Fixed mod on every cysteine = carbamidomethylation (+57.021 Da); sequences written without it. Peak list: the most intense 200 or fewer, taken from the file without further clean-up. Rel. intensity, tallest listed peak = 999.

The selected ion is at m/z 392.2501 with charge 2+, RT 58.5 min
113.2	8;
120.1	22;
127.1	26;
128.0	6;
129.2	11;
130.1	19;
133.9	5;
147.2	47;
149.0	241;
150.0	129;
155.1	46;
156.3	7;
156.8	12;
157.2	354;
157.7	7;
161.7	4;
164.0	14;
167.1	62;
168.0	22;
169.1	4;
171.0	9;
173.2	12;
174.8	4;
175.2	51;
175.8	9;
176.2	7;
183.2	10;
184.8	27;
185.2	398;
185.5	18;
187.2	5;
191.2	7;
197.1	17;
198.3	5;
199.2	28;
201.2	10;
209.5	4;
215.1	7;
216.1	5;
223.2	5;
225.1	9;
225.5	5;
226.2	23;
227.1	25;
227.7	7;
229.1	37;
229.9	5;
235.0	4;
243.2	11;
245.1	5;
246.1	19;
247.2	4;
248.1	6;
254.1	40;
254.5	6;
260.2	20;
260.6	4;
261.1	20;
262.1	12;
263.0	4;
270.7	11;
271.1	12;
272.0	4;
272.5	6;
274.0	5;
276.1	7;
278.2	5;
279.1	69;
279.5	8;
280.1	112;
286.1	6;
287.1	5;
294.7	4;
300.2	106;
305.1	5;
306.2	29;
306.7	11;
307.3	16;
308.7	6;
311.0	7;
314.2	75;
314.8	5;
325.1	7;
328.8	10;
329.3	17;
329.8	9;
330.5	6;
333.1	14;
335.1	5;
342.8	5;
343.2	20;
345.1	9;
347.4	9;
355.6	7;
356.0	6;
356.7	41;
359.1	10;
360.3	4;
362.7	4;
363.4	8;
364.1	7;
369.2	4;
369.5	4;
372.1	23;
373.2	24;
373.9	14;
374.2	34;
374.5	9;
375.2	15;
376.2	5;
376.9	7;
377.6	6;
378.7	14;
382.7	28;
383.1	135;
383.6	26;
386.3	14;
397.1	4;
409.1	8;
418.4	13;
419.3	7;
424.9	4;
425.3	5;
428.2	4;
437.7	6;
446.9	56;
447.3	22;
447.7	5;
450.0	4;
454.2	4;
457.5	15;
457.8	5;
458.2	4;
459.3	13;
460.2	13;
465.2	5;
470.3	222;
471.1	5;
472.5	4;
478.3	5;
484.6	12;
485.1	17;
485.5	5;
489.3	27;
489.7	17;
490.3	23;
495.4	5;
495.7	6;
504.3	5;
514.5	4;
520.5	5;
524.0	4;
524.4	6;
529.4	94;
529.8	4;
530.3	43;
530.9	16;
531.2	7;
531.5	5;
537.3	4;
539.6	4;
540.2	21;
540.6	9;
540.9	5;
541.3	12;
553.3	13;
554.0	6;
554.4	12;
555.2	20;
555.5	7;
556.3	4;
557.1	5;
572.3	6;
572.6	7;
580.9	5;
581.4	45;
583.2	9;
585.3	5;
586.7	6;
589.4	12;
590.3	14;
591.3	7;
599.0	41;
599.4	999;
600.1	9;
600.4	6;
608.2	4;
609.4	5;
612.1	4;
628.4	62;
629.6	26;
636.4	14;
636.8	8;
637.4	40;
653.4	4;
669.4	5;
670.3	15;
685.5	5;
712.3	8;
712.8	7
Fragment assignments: y1 +K at 147.2, y2 +L at 260.2, y4 +PL at 470.3, y5 +E at 599.4, y5^2 at 300.2, y6^2 +L at 356.7, b2 +AL at 185.2, b3 +E at 314.2, b6 +PLL at 637.4, y5-H2O at 581.4, b2-H2O at 167.1, a2 at 157.2, parent-H2O^2 at 383.1
Interpretation: ALEPLLK
Est. probability: 99%
Formula: C37H66N8O10; Monoisotopic mass: 782.4902 Da; Mass error: -5.8 ppm; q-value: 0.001

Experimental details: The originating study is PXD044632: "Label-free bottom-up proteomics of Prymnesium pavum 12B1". Source organism: Prymnesium parvum. Recorded for this sample: strain: 12B1; material: lyophilized cell pellet; extract: tryptic peptides (urea/SDS lysate). The peptides result from digestion with trypsin. The instrument was Orbitrap Fusion, and the fragmentation method was CID. Fragments were measured at unit resolution, so match them within 0.5 m/z.